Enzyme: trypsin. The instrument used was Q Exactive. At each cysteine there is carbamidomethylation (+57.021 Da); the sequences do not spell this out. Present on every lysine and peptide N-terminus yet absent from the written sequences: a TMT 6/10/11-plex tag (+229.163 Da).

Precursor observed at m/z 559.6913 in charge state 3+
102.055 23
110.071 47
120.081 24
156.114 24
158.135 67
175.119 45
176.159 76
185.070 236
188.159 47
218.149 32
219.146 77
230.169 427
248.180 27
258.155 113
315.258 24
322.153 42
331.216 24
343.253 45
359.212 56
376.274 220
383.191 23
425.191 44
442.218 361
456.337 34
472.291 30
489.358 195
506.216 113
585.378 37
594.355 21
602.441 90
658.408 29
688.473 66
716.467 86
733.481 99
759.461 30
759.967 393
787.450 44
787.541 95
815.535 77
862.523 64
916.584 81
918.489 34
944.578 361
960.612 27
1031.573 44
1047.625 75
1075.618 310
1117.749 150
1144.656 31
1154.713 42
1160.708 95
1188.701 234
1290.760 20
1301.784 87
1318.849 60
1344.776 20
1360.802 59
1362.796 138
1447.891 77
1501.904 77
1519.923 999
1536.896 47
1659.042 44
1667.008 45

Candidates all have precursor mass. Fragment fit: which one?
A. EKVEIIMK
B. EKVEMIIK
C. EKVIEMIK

B

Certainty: 0.99
Ion assignments:
- whole tag, 230.169
- b4, 944.578
- b5, 1075.618
- b6, 1188.701
- y1, 376.274
- y2, 489.358
- y4, 733.481
- a3, 787.541
- a6, 1160.708
- y3, 602.441
- b7, 1301.784
- b2, 716.467
- a4, 916.584
- b3, 815.535
- a5, 1047.625
- a2, 688.473
- y5, 862.523
- y7, 1318.849
- b1, 359.212
- y6-H2O++, 472.291
- a1, 331.216
- imm(E), 102.055